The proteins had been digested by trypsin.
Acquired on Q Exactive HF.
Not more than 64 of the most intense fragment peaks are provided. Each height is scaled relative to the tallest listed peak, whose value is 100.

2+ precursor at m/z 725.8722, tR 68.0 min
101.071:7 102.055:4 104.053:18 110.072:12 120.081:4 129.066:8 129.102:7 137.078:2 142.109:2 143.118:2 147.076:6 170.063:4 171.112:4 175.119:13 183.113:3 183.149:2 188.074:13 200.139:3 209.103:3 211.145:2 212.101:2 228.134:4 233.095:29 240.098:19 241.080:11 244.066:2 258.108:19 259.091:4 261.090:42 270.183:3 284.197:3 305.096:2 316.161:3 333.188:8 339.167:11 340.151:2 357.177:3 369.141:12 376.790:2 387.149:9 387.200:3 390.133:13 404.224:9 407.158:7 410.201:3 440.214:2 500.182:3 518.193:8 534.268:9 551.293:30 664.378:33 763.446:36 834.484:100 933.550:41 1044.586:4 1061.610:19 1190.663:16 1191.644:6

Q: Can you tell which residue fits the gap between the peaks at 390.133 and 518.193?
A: That is a gap of 128.060, so it matches glutamine (Q) (residue mass 128.059).

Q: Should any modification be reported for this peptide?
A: No, there is none to report.

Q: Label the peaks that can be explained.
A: 834.484 y8, 261.090 b2, 933.550 y9, 763.446 y7, 664.378 y6, 551.293 y5, 233.095 a2, 258.108 internal EQ, 1061.610 y10, 240.098 internal EQ-H2O, 104.053 immonium M, 1190.663 y11, 390.133 b3, 175.119 y1, 369.141 internal EEQ-H2O, 241.080 internal EE-H2O, 339.167 internal EQV-H2O, 404.224 y4, 534.268 y5-NH3, 387.149 internal EEQ, 333.188 y3, 518.193 b4, 129.066 internal AG, 101.071 immonium Q, 120.081 immonium F, 102.055 immonium E, 1044.586 y10-NH3, 228.134 internal QV, 259.091 internal EE, 171.112 internal VA, 316.161 y3-NH3, 284.197 internal AVI, 357.177 internal EQV, 500.182 b4-H2O, 270.183 internal VAV, 387.200 y4-NH3, 200.139 internal QV-CO, 143.118 internal VA-CO

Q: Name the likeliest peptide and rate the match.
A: MEEQVAVIFAGTR
Estimated confidence: 99%